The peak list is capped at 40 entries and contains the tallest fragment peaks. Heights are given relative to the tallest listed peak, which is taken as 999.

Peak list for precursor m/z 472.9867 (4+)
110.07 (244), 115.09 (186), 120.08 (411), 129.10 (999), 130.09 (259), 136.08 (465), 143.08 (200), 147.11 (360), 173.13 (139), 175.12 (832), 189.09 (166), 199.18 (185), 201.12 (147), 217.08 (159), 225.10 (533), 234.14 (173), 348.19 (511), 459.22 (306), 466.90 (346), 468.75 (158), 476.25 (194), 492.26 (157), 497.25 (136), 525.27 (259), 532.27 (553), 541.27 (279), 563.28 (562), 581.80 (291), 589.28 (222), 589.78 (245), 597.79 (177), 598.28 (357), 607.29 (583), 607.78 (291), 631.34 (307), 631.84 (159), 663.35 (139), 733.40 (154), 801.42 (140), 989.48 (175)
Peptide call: SHTSLKDELSDISQGGSK
Confidence: 90%
Formula: C77H129N23O32
Calculated monoisotopic mass: 1887.9174 Da
Precursor mass error: +0.2 ppm
Share of listed intensity explained: 45%
Backbone bonds with an ion: 7 of 17
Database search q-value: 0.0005
Neutral mass: 1887.918 Da
Fragment assignments:
129.10 y1-18
607.29 b11(2+)
563.28 y6
225.10 b2
348.19 y4
147.11 y1
598.28 b11-18(2+)
459.22 y5-17
541.27 b10-17(2+)
130.09 y1-17
110.07 H immonium
476.25 y5
234.14 y2
497.25 b9-18(2+)

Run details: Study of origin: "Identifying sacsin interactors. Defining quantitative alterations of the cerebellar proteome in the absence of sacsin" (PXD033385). The study's record names Homo sapiens and Mus musculus. Experimental condition: strain: C57BL/6; material: cerebellum; genotype: wild type; extract: whole tissue lysate (8 M urea); method: Orbitrap Exploris 480. The proteins underwent trypsin digestion. Fragmentation mode: HCD.